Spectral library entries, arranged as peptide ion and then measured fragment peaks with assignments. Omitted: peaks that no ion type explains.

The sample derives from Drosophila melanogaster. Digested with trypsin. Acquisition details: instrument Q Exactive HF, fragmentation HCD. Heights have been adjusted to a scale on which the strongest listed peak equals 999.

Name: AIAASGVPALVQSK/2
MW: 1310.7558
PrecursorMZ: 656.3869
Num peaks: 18
129.103 185 y1-H2O
130.087 127 y1-NH3
147.113 291 y1
157.134 494 a2
185.129 334 b2
256.166 333 b3
282.181 59 internal PAL
362.205 105 y3
381.252 87 internal VPAL
461.273 62 y4
509.310 141 internal PALVQ
596.342 105 internal PALVQS
742.450 999 y7
841.514 62 y8
898.537 152 y9
985.577 326 y10
1056.607 152 y11
1127.646 186 y12
Match probability: 0.99